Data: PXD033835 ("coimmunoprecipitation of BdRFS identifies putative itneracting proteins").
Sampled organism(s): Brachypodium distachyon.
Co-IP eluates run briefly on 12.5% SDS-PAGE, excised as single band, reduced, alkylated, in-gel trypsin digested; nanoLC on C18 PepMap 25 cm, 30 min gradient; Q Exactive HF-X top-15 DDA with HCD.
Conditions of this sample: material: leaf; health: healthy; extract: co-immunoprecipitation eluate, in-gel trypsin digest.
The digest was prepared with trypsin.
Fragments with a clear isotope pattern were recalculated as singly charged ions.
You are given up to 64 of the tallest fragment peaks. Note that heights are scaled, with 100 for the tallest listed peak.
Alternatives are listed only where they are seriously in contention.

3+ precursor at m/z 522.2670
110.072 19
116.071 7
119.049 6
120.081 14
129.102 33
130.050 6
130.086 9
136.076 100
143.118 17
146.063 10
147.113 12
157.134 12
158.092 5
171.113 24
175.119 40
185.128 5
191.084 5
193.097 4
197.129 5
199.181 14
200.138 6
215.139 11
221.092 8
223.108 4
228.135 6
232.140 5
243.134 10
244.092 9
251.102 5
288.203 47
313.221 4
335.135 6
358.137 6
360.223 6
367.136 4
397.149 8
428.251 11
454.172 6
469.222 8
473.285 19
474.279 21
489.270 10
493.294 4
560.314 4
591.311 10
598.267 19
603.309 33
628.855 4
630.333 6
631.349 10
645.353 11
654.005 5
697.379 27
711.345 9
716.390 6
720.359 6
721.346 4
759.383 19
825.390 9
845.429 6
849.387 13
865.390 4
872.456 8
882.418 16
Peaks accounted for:
147.11,y1+
360.22,y3+
489.27,y4+
603.31,y5+
716.39,y6+
845.43,y7+
200.14,b2+
313.22,b3+
428.25,b4+
591.31,b5+
720.36,b6+
849.39,b7+
129.10,y1-H2O+
130.09,y1-NH3+
358.14,internal-NEN
136.08,immonium Y
Leading candidate: KALDYEELNENVK [firm]
PTMs: none
Chemical formula: C68H109N17O25
Calculated monoisotopic mass: 1563.7781 Da
Precursor mass error: +0.7 ppm
Bond coverage: 10 of 12
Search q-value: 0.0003
Protein: Alanine aminotransferase 2 (BRADI_1g59220v3, A0A2K2DSF5)
Protein positions: 4-16
Order not shown by the fragments: K1-A2, N11-V12